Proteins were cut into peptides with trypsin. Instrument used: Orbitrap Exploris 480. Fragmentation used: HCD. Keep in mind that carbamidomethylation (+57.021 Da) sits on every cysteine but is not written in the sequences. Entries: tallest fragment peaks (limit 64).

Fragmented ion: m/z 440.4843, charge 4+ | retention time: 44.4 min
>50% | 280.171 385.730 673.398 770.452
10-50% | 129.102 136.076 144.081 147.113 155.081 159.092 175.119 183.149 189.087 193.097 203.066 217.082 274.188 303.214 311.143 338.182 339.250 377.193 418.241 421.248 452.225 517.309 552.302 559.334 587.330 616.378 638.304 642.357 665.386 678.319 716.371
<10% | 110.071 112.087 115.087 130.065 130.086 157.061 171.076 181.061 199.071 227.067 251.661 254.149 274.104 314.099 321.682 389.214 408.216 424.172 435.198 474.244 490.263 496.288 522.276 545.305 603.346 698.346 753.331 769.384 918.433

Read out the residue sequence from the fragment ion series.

The neutral mass is 1757.908 Da for the 4+ precursor at m/z 440.4843.

y series from the C-terminal end, starting value H2O + H+ (19.018):
y1 147.113: +128.095 = K
y2 303.214: +156.101 = R
y3 418.241: +115.027 = D
y4 517.309: +99.068 = V
y5 616.378: +99.069 = V
y6 673.398: +57.020 = G
y7 770.452: +97.054 = P
Last y ion to MH+: 988.46 = an open gap

b series (read from the N-terminus; start 1.007, a proton):
b? 377.193: +376.186 = an open gap
b? 474.244: +97.051 = P
b? 587.330: +113.086 = L/I
b? 716.371: +129.041 = E
b? 918.433: +202.062 = a gap consistent with A + M, or D + S

The complement of y 770.452 lies 71.04 from b 918.433: A

Together the steps give [gap 376.186]PLE[gap 202.062]APGVVDRK, with each open stretch written as its mass. Each L may be isoleucine.

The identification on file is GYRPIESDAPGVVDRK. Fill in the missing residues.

Gap 376.186 -> GYR (376.186)
Gap 202.062 -> SD (202.059)
Total: 1757.906 Da calculated, 1757.908 Da from the precursor.

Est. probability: 99%
Marked peaks: 112.087 -> Imm-R-NH3 | 129.102 -> y1-H2O | 130.086 -> y1-NH3 | 136.076 -> Imm-Y | 147.113 -> y1 | 155.081 -> int. PG | 189.087 -> int. ES-CO | 193.097 -> a2 | 199.071 -> int. ES-H2O | 203.066 -> int. SD | 217.082 -> int. ES | 254.149 -> int. PGV | 274.104 -> int. SDA | 303.214 -> y2 | 377.193 -> b3 | 385.730 -> y7^2+ | 418.241 -> y3 | 421.248 -> y8^2+ | 474.244 -> b4 | 496.288 -> int. RPIE | 517.309 -> y4 | 522.276 -> y10^2+ | 559.334 -> a5 | 587.330 -> b5 | 616.378 -> y5 | 673.398 -> y6 | 716.371 -> b6 | 770.452 -> y7 | 918.433 -> b8